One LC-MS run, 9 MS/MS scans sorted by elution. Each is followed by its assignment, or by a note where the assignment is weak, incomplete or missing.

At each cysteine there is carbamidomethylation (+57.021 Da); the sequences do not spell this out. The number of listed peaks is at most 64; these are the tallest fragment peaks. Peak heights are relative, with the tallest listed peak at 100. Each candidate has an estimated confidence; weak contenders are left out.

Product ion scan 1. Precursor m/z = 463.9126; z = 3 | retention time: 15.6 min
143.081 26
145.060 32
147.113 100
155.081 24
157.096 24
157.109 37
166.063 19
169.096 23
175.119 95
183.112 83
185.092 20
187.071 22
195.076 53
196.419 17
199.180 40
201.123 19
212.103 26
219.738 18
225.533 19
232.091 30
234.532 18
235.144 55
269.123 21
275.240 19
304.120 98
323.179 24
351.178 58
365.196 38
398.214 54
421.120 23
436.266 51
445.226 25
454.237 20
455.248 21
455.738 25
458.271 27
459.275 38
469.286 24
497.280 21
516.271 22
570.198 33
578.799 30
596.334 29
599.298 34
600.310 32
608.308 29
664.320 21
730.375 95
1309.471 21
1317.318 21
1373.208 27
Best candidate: not identified

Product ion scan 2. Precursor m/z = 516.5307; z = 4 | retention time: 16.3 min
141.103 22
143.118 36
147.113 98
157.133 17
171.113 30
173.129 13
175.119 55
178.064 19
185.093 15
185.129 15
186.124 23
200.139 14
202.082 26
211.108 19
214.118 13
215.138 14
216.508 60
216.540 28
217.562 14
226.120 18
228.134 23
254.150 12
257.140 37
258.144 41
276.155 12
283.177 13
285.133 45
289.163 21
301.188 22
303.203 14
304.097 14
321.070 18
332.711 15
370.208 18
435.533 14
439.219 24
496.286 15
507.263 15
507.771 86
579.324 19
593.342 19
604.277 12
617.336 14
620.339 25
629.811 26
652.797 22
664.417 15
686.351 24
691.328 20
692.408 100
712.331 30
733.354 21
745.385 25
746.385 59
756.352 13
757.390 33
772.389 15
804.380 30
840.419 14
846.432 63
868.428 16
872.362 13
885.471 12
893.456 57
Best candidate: IPREPVINSSNVHGSGGSKK (confidence 0.90)
Peaks accounted for: 147.113 y1, 175.119 b3-H2O 2+, 202.082 internal GSG, 496.286 b4, 579.324 internal PREPV, 593.342 b5, 620.339 y7, 629.811 y13 2+, 664.417 a6, 686.351 y14 2+, 692.408 b6, 757.390 y8, 840.419 y17-NH3 2+

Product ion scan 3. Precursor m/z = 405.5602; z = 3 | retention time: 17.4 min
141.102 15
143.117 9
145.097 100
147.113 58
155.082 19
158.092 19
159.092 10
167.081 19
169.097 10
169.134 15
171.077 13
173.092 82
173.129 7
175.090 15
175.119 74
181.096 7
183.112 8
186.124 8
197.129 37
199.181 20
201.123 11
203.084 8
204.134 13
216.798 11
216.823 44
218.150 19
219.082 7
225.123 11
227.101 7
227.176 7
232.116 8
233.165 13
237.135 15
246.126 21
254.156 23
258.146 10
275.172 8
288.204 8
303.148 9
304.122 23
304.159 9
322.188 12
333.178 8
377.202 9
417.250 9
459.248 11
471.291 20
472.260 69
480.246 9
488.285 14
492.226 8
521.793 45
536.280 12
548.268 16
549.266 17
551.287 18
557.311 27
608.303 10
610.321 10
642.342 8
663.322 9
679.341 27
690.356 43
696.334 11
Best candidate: TAVPRPAPYSR (confidence 0.80) or another sequence or form (confidence 0.20)
Peaks accounted for: 141.102 internal PA-CO, 145.097 a2, 155.082 b2-H2O, 158.092 y1-NH3, 169.097 internal PA, 169.134 internal VP-CO, 173.092 b2, 175.119 y1, 197.129 internal VP, 254.156 b5-H2O 2+, 472.260 y8 2+, 521.793 y9 2+, 557.311 y10 2+, 690.356 y6

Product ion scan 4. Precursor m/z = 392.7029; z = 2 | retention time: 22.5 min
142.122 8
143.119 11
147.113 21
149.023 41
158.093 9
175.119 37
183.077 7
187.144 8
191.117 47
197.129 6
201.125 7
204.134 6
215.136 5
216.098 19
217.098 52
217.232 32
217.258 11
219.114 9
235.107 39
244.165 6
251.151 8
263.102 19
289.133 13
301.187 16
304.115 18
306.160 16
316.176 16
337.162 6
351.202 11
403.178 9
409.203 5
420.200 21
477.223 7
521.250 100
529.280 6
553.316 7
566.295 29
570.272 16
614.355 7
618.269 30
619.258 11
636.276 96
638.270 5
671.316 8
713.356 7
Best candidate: AFSQFGK (confidence 0.70) or another sequence or form (confidence 0.30)
Peaks accounted for: 147.113 y1, 191.117 a2, 204.134 y2, 219.114 b2, 351.202 y3, 566.295 y5, 713.356 y6

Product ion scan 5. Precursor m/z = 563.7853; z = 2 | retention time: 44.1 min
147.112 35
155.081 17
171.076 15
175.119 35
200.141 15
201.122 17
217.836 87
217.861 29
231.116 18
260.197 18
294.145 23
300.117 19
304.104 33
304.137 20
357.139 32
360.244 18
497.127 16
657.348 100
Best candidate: GPSDLPGAAWR (confidence 0.80) or another sequence or form (confidence 0.20)
Peaks accounted for: 155.081 b2, 175.119 y1, 300.117 internal PSD, 357.139 b4, 657.348 y6

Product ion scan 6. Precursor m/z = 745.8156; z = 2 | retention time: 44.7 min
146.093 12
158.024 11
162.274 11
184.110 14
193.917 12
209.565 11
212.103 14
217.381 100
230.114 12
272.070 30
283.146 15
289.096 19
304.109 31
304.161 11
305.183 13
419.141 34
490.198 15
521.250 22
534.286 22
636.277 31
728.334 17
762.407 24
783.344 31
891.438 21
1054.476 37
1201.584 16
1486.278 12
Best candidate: unknown

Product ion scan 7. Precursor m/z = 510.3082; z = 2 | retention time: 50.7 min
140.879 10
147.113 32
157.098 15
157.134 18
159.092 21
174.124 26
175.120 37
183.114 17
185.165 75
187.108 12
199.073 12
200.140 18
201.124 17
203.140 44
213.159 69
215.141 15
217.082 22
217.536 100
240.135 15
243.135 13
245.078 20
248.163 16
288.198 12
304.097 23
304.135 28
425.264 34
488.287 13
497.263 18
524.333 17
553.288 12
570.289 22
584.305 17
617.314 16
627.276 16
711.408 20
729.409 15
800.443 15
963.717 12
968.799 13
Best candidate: none found

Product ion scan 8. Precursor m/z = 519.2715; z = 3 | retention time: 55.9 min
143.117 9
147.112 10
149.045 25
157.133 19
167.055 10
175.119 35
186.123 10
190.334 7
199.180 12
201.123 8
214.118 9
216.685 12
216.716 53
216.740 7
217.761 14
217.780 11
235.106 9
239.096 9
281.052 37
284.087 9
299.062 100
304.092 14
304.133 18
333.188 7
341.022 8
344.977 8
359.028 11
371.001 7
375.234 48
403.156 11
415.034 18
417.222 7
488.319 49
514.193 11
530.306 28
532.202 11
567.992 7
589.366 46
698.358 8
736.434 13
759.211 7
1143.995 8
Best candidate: unidentified

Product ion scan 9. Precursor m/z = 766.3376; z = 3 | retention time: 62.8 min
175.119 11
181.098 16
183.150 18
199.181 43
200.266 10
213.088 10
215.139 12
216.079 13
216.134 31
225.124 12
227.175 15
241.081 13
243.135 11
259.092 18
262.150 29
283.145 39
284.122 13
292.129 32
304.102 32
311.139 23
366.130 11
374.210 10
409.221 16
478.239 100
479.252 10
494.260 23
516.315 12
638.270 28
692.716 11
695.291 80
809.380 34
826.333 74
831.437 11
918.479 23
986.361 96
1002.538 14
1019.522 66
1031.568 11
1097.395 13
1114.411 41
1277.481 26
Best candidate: no peptide assigned

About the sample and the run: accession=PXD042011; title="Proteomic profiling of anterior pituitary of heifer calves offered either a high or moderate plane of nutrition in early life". Sample organism: Bos taurus. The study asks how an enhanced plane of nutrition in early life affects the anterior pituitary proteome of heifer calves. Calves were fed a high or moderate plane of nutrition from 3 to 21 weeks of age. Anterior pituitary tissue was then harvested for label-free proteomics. Sample conditions: material: anterior pituitary; time: 21 weeks of age. Enzyme used for proteolysis: trypsin. Instrument: Q Exactive HF (fragmentation by HCD).